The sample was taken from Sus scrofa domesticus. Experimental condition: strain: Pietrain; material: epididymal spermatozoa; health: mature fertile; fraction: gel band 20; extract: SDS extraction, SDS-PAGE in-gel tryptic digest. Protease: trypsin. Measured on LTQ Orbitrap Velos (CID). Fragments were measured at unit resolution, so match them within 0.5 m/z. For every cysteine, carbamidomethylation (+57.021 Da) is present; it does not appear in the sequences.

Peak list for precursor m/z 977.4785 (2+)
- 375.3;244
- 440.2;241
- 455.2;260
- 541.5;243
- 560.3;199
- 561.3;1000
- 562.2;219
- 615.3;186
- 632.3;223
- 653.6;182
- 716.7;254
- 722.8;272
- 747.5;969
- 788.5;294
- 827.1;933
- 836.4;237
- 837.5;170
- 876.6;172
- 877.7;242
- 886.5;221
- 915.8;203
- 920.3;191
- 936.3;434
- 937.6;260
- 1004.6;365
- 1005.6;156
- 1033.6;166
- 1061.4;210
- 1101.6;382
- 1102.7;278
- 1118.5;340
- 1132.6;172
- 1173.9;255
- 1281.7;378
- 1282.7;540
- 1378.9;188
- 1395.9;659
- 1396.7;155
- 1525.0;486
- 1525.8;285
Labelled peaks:
m/z 561.3: y4+
m/z 747.5: y5+
m/z 827.1: y12++
m/z 1395.9: y10+
m/z 1525.0: y11+
m/z 1101.6: y8-NH3+
m/z 1281.7: y9+
m/z 1004.6: y7+
m/z 1118.5: y8+
m/z 1102.7: y8-NH3+ iso1
m/z 375.3: y3+
m/z 877.7: y13++
m/z 836.4: b7+
m/z 562.2: y4+ iso1
m/z 876.6: y6+
m/z 1005.6: y7+ iso1
m/z 1396.7: y10+ iso1
Call: SITKENYNQEWWSLR
How sure: secure
Theoretical neutral mass: 1952.9381 Da | Explained intensity: 56% | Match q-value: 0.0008 | Measured neutral mass: 1952.942 Da